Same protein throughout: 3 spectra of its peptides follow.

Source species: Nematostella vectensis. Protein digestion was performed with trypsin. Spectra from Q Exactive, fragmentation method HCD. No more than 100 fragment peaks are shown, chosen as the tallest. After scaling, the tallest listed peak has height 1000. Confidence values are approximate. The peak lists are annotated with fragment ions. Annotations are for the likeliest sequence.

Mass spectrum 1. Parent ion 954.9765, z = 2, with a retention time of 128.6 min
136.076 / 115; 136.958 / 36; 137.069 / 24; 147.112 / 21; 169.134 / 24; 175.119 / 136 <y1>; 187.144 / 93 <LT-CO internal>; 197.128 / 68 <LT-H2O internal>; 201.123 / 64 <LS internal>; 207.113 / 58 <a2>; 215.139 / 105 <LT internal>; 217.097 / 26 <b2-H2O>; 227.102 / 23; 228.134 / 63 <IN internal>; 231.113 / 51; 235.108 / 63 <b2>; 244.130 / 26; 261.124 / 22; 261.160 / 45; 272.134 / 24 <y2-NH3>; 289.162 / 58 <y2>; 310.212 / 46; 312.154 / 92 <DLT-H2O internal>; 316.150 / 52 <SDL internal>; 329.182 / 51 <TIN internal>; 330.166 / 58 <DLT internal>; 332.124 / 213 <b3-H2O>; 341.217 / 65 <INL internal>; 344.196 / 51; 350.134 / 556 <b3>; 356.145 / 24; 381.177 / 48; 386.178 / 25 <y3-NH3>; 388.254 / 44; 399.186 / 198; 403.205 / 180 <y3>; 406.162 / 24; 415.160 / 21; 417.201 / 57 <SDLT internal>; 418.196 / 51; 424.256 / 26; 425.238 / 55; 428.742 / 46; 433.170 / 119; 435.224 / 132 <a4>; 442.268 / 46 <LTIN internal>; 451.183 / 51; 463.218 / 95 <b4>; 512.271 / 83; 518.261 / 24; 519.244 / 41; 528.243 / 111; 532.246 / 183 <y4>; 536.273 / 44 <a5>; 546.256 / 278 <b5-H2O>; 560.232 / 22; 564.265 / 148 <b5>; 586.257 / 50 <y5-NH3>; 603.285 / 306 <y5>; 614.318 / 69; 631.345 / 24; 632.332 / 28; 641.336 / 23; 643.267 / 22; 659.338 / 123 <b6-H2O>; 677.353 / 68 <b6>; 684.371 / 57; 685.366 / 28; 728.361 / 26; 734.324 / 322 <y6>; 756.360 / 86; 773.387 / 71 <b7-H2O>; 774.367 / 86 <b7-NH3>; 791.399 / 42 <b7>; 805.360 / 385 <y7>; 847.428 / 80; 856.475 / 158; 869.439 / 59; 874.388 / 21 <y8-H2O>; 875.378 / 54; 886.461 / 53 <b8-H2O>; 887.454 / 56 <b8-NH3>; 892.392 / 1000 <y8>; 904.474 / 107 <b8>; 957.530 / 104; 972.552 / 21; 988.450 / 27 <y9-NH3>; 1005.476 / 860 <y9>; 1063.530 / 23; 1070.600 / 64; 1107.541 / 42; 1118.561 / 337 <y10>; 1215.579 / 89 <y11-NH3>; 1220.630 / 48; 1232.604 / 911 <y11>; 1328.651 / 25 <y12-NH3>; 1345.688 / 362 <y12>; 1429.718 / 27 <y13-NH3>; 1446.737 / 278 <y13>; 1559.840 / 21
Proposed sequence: FSDLTINLLSAMAENNR [very high, 99%]

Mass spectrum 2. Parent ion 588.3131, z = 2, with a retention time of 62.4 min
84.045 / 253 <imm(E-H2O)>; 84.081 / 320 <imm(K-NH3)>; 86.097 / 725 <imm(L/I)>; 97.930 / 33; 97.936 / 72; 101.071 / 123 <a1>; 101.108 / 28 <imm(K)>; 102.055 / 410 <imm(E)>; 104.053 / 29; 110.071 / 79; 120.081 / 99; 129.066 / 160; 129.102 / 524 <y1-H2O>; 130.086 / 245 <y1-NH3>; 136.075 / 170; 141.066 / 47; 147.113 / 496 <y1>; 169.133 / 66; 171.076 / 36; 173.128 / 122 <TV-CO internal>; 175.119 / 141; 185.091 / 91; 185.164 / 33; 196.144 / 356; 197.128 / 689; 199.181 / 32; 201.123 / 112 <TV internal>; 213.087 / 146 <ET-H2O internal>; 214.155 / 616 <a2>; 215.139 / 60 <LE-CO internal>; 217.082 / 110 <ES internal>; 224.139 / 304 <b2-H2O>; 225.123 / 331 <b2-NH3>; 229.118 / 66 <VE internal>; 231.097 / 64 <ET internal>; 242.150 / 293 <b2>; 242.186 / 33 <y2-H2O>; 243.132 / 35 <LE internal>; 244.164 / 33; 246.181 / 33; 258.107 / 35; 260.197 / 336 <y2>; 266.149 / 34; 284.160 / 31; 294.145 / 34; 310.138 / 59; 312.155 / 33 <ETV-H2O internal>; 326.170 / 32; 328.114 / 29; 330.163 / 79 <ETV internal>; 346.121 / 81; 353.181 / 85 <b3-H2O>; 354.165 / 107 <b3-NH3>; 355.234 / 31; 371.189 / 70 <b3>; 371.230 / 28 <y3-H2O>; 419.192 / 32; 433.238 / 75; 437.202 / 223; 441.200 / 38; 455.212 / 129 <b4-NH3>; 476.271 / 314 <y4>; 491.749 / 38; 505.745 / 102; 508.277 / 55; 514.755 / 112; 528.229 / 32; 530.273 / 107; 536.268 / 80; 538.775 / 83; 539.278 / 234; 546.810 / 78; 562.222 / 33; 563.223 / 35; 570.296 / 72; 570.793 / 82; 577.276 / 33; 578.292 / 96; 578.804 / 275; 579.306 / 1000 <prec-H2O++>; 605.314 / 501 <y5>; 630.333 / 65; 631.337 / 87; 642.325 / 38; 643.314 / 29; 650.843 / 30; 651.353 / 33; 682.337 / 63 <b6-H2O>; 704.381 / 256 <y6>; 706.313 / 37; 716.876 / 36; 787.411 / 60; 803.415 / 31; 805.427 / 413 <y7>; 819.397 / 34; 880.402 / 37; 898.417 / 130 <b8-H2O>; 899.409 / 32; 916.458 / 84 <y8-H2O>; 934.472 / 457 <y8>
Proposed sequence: QLETVESELK [very high, 99%]

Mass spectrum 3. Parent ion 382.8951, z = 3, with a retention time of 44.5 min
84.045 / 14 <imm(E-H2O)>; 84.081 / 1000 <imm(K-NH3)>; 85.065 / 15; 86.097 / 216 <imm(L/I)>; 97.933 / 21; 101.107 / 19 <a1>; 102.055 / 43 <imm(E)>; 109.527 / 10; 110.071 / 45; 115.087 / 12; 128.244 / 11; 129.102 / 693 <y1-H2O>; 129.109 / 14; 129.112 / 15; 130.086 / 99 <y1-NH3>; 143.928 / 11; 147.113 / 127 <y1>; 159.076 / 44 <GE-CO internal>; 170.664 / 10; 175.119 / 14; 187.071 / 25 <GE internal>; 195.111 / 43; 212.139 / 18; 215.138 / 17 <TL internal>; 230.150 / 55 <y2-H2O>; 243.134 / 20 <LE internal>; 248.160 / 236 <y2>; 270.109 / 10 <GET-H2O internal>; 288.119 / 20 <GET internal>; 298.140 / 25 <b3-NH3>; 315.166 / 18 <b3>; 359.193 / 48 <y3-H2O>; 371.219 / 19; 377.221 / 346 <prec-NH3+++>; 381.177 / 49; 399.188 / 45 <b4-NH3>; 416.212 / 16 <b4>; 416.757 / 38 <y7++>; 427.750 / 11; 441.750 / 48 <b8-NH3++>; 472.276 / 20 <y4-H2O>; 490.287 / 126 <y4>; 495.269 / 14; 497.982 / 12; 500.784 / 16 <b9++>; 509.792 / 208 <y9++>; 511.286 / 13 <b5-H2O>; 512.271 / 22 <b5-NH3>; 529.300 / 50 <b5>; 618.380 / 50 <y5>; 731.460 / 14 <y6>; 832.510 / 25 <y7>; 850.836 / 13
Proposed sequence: KGETLKLETK [very high, 99%]

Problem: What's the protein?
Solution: Oligomycin sensitivity conferral protein (NEMVEDRAFT_v1g94346, A7RV43).

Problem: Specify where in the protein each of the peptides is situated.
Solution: QLETVESELK (53-62), FSDLTINLLSAMAENNR (101-117), KGETLKLETK (167-176).

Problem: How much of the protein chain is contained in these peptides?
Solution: Sequence coverage: 37/213 residues, 17%.